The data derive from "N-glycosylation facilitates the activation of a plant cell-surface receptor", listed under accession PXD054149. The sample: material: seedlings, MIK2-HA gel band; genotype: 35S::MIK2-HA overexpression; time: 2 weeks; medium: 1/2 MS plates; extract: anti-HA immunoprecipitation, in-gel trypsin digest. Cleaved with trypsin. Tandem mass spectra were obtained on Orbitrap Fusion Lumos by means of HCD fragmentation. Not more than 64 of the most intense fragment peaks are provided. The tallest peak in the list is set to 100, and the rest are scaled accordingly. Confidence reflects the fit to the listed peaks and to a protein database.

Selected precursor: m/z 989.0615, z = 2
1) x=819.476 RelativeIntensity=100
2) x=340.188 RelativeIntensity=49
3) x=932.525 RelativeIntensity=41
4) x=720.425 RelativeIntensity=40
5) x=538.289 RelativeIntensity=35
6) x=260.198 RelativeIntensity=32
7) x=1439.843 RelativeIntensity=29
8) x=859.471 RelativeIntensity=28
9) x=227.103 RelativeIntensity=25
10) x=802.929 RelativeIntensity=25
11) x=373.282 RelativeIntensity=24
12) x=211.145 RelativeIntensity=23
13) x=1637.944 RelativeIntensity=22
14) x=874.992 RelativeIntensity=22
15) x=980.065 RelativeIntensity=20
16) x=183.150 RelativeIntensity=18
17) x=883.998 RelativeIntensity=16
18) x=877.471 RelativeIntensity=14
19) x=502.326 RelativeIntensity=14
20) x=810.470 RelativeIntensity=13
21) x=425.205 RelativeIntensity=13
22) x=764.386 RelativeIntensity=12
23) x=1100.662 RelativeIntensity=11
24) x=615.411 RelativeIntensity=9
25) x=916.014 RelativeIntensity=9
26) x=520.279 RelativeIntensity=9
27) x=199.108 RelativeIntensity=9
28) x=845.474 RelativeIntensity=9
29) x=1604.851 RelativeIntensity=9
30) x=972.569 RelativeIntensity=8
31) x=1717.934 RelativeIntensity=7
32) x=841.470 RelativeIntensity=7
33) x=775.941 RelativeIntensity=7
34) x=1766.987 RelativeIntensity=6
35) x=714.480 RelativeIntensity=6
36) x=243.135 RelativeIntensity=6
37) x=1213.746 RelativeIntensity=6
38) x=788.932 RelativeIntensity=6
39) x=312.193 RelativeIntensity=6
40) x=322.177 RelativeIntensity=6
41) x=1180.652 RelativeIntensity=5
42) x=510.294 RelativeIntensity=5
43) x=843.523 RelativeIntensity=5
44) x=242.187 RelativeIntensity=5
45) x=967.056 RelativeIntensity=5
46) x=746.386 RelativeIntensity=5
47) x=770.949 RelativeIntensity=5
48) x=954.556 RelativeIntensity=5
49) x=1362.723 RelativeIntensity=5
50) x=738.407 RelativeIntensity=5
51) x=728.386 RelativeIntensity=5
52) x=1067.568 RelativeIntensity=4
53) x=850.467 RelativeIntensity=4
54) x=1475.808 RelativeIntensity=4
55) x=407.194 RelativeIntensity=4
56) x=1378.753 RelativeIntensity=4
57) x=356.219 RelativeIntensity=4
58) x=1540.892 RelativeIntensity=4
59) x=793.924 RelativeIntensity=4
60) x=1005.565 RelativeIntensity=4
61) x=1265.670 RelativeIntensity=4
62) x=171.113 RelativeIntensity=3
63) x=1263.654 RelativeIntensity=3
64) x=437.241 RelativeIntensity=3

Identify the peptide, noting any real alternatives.
LPEPTPEIKEEVLEILK, firm

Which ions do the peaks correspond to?
y_2 260.198, y_3 373.282, y_4 502.326, y_5 615.411, y_6 714.480, y_7 843.523, y_8 972.569, y_9 1100.662, y_10 1213.746, y_12 1439.843, y_12^2 720.425, y_13 1540.892, y_13^2 770.949, y_14 1637.944, y_14^2 819.476, y_15 1766.987, y_15^2 883.998, y_16^2 932.525, b_2 211.145, b_3 340.188, b_4 437.241, b_5 538.289, b_7 764.386, b_8 877.471, b_9 1005.565, b_11 1263.654, b_12 1362.723, b_13 1475.808, b_13^2 738.407, b_14 1604.851, b_14^2 802.929, b_15 1717.934, b_15^2 859.471, b_16^2 916.014, y_2-H2O 242.187, y_8-H2O 954.556, y_14-H2O^2 810.470, y_15-H2O^2 874.992, b_3-H2O 322.177, b_5-H2O 520.279, b_14-H2O^2 793.924, b_15-H2O^2 850.467, a_2 183.150, a_3 312.193, a_5 510.294, precursor-H2O^2 980.065, int(PT-CO) 171.113, int(PT) 199.108, int(PE) 227.103, int(EI) 243.135, int(LEI) 356.219, int(PEPT) 425.205

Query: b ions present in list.
b2, b3, b4, b5, b7, b8, b9, b11, b12, b13, b14, b15 and b16.

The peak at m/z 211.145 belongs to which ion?
At m/z 211.145 the ion is b_2, which denotes the first 2 residues (LP), charge 1+.

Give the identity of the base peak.
The identity of the m/z 819.476 peak is y_14^2: the last 14 residues (PTPEIKEEVLEILK), charge 2+.

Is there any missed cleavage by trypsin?
Number missed: 1, directly after K9.